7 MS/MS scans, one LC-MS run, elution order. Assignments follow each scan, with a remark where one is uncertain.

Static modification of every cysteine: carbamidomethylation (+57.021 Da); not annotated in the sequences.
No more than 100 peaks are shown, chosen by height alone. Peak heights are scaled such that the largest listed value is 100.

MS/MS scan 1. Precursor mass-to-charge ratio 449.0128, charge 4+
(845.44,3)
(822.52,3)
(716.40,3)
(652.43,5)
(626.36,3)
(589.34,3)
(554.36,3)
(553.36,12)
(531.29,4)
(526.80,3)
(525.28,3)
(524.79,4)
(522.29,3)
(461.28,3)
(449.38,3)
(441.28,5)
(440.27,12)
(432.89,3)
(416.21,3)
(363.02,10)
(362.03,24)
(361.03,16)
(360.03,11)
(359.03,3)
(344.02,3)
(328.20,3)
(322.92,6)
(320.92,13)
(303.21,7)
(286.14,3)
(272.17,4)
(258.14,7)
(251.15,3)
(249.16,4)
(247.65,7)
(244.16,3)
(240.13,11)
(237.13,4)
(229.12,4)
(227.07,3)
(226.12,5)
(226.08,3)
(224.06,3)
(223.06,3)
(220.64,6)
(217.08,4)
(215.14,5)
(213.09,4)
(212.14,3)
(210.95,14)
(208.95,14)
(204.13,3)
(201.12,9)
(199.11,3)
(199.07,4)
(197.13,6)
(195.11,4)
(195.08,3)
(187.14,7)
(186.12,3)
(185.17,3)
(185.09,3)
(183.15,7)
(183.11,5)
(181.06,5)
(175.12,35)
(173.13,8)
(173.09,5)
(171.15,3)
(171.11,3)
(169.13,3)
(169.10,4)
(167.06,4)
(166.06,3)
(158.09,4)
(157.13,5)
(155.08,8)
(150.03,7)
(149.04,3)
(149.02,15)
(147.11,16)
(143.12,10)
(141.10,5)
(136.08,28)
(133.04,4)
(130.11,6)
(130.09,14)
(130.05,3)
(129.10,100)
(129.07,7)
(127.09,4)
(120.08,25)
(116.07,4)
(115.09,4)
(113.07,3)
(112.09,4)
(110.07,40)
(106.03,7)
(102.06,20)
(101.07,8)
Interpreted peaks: immonium H 110.07 | y1 175.12 | immonium E 102.06 | y3 440.27 | y4 553.36 | y2 303.21 | y3(2+) 220.64 | y5 652.43 | y3 13C 441.28 | y1-NH3 158.09 | immonium R-NH3 112.09 | y9-H2O(2+) 524.79 | y4 13C 554.36 | y10-NH3(2+) 589.34 | y7 822.52
Candidate peptides:
  KVELEKEDGLVLHKR [90%]
PTMs: none | Molecular formula: C79H137N23O24 | Precursor mass error: +0.8 ppm | Explained intensity: 21% | Backbone bonds with an ion: 6 of 14

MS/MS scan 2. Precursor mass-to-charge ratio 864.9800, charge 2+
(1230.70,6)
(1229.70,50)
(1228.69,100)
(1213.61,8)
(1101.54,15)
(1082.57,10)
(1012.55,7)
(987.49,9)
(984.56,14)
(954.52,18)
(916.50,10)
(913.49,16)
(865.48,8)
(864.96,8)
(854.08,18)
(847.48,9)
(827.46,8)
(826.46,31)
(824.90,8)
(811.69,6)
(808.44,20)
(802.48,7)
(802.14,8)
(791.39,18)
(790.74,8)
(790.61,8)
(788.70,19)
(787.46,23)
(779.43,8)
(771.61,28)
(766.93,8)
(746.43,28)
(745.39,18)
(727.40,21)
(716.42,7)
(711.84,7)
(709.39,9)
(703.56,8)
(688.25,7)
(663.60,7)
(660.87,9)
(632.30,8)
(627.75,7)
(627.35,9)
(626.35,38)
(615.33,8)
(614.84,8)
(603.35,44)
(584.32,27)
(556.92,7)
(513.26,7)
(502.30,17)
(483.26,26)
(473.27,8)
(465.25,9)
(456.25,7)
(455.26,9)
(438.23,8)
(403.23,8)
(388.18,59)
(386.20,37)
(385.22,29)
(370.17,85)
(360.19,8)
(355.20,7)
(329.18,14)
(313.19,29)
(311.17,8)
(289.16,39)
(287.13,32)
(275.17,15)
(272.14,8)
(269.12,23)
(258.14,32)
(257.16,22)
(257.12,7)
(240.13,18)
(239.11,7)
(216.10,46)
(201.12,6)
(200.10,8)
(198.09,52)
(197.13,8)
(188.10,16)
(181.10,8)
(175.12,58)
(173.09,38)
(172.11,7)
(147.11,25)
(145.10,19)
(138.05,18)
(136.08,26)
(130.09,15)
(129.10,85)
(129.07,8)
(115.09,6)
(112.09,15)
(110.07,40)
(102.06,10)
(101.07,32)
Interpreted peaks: y11 1228.69 | y1-H2O 129.10 | b4-H2O 370.17 | b4 388.18 | y11 13C 1229.70 | y5 603.35 | b2 173.09 | internal PSKEAI 626.35 | y3-NH3 386.20 | y2-NH3 258.14 | immonium Q 101.07 | b3 287.13 | internal PSK 313.19 | y3-H2O 385.22 | b5-H2O 483.26 | y1 147.11 | b3-H2O 269.12 | y7 787.46 | y2-H2O 257.16 | a2 145.10 | y4 502.30 | y1-NH3 130.09 | y2 275.17 | internal NTL 329.18 | immonium E 102.06 | y8 916.50 | internal PSKEAI 13C 627.35 | y3 403.23 | y11(2+) 614.84 | a4 360.19 | internal NTL-H2O 311.17 | internal PSKEA 513.26 | y6 716.42 | y11 13C2 1230.70
Candidate peptides:
  TANTLPSKEAITVQQK [99%]
PTMs: none | Molecular formula: C74H129N21O26 | Precursor mass error: +2.1 ppm | Explained intensity: 51% | Backbone bonds with an ion: 12 of 15

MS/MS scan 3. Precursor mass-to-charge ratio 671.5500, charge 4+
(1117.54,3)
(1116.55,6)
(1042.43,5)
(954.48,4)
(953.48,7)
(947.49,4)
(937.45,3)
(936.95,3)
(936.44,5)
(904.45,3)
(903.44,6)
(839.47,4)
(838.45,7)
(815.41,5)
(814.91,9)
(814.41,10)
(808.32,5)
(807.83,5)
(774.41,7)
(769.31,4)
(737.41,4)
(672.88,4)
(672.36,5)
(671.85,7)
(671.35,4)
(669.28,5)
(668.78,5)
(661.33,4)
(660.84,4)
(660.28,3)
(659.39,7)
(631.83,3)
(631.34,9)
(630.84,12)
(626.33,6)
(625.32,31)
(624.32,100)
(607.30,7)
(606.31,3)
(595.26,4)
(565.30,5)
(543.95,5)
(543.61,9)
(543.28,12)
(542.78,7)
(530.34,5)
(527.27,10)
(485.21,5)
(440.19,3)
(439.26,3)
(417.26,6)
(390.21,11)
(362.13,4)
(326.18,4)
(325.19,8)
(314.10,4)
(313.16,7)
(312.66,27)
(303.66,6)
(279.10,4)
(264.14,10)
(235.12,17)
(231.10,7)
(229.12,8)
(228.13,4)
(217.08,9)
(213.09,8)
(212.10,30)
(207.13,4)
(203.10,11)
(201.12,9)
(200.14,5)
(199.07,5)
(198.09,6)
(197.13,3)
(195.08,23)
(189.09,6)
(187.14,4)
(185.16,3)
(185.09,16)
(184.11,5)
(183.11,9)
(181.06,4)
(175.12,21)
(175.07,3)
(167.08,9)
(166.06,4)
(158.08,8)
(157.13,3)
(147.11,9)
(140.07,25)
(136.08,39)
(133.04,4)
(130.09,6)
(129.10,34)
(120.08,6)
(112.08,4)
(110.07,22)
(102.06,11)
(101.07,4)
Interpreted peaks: y5 624.32 | immonium Y 136.08 | y5 13C 625.32 | internal PN 212.10 | y5(2+) 312.66 | immonium H 110.07 | y1 175.12 | internal PH 235.12 | a2 203.10 | y3 390.21 | a1 102.06 | y4(2+) 264.14 | y4 527.27 | internal DT 217.08 | b2-H2O 213.09 | internal PNI 325.19 | y5-NH3 607.30 | y7 838.45 | y8 953.48 | y5(2+) 13C 313.16 | b2 231.10 | y9 1116.55 | y5-H2O(2+) 303.66 | y5 13C2 626.33 | internal DT-CO 189.09 | b12(2+) 13C 669.28 | y8-NH3 936.44 | internal PNIC 485.21 | b12(2+) 668.78 | internal NI-CO 200.14 | internal PN-CO 184.11 | internal DT-H2O 199.07 | internal YD 279.10 | y6 737.41 | internal NI 228.13 | y8 13C 954.48 | immonium C(cam) 133.04 | y7 13C 839.47 | internal PH-CO 207.13 | b12-NH3(2+) 660.28 | y5-H2O 606.31 | y8-NH3 13C 937.45 | y9 13C 1117.54
Candidate peptides:
  ETPNICPHSGENTEYDTIPHTNR at M+1 [45%]
  ETPN(deam)ICPHSGENTEYDTIPHTNR [25%]
  ETPNICPHSGEN(deam)TEYDTIPHTNR [20%]

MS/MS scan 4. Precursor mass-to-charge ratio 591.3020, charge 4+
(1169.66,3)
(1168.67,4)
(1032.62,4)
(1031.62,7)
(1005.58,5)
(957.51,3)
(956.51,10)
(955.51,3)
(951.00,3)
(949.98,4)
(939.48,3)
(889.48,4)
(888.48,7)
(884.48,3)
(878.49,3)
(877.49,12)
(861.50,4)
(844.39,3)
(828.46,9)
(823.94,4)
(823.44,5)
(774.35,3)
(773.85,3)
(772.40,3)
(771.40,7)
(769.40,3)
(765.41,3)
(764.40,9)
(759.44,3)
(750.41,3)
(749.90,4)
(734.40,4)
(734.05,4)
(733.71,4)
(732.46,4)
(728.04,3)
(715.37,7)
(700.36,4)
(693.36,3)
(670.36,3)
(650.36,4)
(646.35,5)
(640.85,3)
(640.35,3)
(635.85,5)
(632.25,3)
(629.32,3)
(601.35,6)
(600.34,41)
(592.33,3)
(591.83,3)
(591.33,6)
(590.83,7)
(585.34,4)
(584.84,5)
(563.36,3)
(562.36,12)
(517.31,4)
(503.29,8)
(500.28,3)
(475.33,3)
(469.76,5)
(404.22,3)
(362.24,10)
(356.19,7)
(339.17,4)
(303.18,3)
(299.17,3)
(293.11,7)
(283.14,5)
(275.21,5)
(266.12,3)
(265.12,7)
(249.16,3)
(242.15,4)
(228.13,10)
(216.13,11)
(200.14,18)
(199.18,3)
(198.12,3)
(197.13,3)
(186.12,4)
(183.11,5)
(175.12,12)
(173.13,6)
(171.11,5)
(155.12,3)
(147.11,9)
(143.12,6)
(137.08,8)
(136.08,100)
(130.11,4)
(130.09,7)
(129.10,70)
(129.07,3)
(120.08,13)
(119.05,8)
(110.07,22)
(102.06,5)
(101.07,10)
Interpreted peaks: immonium Y 136.08 | y1-H2O 129.10 | immonium H 110.07 | y5 562.36 | immonium Q 101.07 | y3 362.24 | y1 147.11 | immonium Y 13C 137.08 | y10 1031.62 | y1-NH3 130.09 | immonium E 102.06 | y2 275.21 | y11(2+) 584.84 | y10 13C 1032.62 | y21(3+) 733.71 | y7 732.46 | y18(2+) 949.98 | y1-H2O 13C 130.11 | y8 861.50 | y21(3+) 13C 734.05 | y11(2+) 13C 585.34 | y11 1168.67 | y5 13C 563.36 | y4 475.33 | y12-NH3(2+) 640.35 | internal AVQ 299.17 | b16(2+) 844.39
Candidate peptides:
  YN(deam)GKSEDTAVQHGLEGLSISKK [99%]
PTMs: deamidation on N2 | Molecular formula: C101H164N28O37 | Precursor mass error: -1.0 ppm | Explained intensity: 44% | Backbone bonds with an ion: 12 of 21
Looks chimeric with: KFLDAGHKLNFAVASR (3+), giving y1 175.12 | y5 503.29 | y6 650.36 | y7 764.40 | b7 769.40 | y8 877.49 | y9 1005.58

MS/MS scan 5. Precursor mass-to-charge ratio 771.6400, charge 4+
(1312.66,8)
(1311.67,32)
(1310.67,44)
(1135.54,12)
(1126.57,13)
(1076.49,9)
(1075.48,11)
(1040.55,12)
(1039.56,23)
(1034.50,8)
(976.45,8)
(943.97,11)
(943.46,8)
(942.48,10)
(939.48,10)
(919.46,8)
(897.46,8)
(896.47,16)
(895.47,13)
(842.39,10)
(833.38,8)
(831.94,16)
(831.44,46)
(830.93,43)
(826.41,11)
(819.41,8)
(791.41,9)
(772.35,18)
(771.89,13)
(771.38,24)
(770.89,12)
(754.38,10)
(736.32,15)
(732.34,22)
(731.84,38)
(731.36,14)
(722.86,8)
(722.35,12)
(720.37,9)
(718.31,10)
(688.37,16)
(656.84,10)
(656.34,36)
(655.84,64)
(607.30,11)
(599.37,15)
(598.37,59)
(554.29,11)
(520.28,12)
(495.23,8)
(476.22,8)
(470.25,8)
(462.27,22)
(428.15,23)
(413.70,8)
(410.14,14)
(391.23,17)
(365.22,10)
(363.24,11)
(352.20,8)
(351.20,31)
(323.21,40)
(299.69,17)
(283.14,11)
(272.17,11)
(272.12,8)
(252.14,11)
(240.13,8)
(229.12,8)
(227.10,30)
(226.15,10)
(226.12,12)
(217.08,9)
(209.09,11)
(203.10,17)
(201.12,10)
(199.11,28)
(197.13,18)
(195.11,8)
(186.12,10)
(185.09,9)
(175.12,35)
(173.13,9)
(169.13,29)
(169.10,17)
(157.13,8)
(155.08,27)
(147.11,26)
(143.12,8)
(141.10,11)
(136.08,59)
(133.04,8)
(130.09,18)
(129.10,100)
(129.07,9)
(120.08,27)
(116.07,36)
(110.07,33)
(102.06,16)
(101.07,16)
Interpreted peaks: y12(2+) 655.84 | immonium Y 136.08 | y5 598.37 | y16(2+) 13C 831.44 | y12 1310.67 | y16(2+) 830.93 | y12(2+) 13C 656.34 | y1 175.12 | y12 13C 1311.67 | internal PGPV 351.20 | y9 1039.56 | internal PPPVA 462.27 | y5(2+) 299.69 | internal PPPV 391.23 | y16(2+) 13C2 831.94 | immonium E 102.06 | immonium Q 101.07 | b8 736.32 | y5 13C 599.37 | y17(2+) 895.47 | b12 1126.57 | y9(2+) 520.28 | internal PGP 252.14 | y18(2+) 943.97 | y16(3+) 554.29 | b8-H2O 718.31 | y8 942.48 | internal PPVA 365.22 | y12(2+) 13C2 656.84 | internal PSS 272.12 | b9 833.38 | y12 13C2 1312.66 | internal PGPV 13C 352.20
Candidate peptides:
  YGGSVGSQPPPVAPEPGPVPSSPSQEPPTKR [90%]
PTMs: none | Molecular formula: C136H211N37O45 | Precursor mass error: -1.6 ppm | Explained intensity: 42% | Backbone bonds with an ion: 11 of 30

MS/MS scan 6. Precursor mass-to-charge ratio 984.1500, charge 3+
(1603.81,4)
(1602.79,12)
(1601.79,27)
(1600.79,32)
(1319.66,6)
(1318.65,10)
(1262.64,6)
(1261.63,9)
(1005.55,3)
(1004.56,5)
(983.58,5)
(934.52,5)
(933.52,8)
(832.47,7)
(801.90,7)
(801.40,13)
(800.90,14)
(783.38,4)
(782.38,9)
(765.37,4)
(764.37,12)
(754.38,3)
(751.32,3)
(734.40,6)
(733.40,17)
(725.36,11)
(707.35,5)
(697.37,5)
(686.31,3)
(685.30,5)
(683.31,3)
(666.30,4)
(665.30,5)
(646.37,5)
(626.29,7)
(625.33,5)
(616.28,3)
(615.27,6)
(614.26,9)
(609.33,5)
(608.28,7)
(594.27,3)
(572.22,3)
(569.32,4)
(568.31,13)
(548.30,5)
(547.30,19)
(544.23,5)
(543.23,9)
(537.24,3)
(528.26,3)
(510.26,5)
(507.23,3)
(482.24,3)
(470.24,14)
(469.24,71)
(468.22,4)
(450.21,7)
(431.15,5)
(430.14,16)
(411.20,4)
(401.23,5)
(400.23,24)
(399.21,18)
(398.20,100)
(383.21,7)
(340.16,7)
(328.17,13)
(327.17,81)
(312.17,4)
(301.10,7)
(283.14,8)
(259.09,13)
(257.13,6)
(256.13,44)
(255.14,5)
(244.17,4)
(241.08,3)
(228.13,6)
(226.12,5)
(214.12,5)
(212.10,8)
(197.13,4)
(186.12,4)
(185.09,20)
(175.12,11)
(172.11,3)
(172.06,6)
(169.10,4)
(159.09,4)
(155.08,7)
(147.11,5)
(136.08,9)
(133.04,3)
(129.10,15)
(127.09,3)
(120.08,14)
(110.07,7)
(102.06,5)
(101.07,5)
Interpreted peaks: y17 1600.79 | y17 13C 1601.79 | y4 400.23 | y5 547.30 | y7 733.40 | immonium F 120.08 | y17(2+) 800.90 | y17(2+) 13C 801.40 | y17 13C2 1602.79 | y1 175.12 | y13 1318.65 | y12 1261.63 | y9 933.52 | internal GPGA 283.14 | internal GPG 212.10 | y8 832.47 | internal PGAGG 340.16 | y17(2+) 13C2 801.90 | y4-NH3 383.21 | y12 13C 1262.64 | y13 13C 1319.66 | y7 13C 734.40 | internal AVG 228.13 | internal PGA 226.12 | y10 1004.56 | internal AAA 214.12 | y9 13C 934.52 | y5 13C 548.30 | y6 646.37 | y4 13C 401.23 | internal PGAGGA 411.20 | internal PCATVS 616.28 | immonium C(cam) 133.04
Candidate peptides:
  (carb)-AAAAAAVGPGAGGAGSAVPGGAGPCATVSVFPGAR [90%]
PTMs: carbamylation on the N-terminus | Molecular formula: C125H200N40O41S | Precursor mass error: -7.9 ppm | Explained intensity: 32% | Backbone bonds with an ion: 11 of 34

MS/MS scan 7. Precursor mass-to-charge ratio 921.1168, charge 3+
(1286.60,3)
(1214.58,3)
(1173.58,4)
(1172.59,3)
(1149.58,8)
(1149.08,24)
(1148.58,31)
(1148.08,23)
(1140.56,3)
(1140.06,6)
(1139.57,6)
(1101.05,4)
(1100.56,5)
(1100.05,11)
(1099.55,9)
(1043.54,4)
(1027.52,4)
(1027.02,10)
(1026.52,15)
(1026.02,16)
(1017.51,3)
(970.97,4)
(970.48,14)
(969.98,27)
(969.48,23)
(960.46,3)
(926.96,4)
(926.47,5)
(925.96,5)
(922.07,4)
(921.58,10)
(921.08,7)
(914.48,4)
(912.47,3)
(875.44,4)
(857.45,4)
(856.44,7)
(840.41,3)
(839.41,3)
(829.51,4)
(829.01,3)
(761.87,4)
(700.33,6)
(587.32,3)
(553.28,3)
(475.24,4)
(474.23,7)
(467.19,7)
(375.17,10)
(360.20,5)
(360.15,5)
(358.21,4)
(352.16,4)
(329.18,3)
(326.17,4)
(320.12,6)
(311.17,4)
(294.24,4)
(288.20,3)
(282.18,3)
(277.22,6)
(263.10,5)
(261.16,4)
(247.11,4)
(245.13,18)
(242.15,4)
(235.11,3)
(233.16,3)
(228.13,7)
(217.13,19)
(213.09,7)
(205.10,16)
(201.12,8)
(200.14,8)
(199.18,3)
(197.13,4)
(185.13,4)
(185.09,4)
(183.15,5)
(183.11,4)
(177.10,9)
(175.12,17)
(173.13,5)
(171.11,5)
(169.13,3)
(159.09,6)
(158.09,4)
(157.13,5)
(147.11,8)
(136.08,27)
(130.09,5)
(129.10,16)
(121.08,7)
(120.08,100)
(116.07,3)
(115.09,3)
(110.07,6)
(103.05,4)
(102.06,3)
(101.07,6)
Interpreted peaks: immonium F 120.08 | y18(2+) 13C 1148.58 | immonium Y 136.08 | y15(2+) 13C 969.98 | y18(2+) 13C2 1149.08 | y18(2+) 1148.08 | y15(2+) 969.48 | internal PF-CO 217.13 | internal PF 245.13 | y1 175.12 | y16(2+) 1026.02 | b2 205.10 | y16(2+) 13C 1026.52 | y15(2+) 13C2 970.48 | y17(2+) 13C 1100.05 | y16(2+) 13C2 1027.02 | y17(2+) 1099.55 | a2 177.10 | internal IS 201.12 | y18(2+) 13C3 1149.58 | internal NI-CO 200.14 | internal DP 213.09 | b4 467.19 | immonium F 13C 121.08 | y6 856.44 | internal NI 228.13 | immonium Q 101.07 | internal GFD 320.12 | y5 700.33 | y18-NH3(2+) 1139.57 | y14(2+) 13C 926.47 | y17(2+) 13C2 1100.56 | internal FDP 360.15 | y14(2+) 925.96 | internal IS-CO 173.13 | internal FD 263.10 | y17(2+) 13C3 1101.05 | y16(2+) 13C3 1027.52 | internal TNI-H2O 311.17 | internal IS-H2O 183.11 | y6 13C 857.45 | internal FI 261.16 | b3 352.16 | internal IQ 242.15 | y11(2+) 761.87 | y1-NH3 158.09 | y13(2+) 875.44 | internal PFI 358.21 | internal DP-CO 185.09 | y9-NH3 1214.58 | internal FI-CO 233.16 | y4 553.28 | y6-NH3 839.41 | y16-NH3(2+) 1017.51 | y6-NH3 13C 840.41 | internal FD-CO 235.11 | y15-H2O(2+) 960.46 | internal TNI 329.18
Candidate peptides:
  FGFDPFISTNIQYFLDRFYTNR [99%]
PTMs: none | Molecular formula: C132H181N31O35 | Precursor mass error: -1.8 ppm | Explained intensity: 75% | Backbone bonds with an ion: 13 of 21

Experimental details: The sample was taken from Homo sapiens. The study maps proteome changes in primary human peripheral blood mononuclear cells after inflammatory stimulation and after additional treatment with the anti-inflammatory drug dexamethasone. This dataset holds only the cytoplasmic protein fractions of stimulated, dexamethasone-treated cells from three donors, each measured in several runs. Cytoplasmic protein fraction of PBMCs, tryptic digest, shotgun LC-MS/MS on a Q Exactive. Sample details: material: peripheral blood mononuclear cells; treatment: inflammatory stimulation plus dexamethasone; extract: cytoplasmic proteins. For digestion, trypsin was used. Fragmentation used: HCD.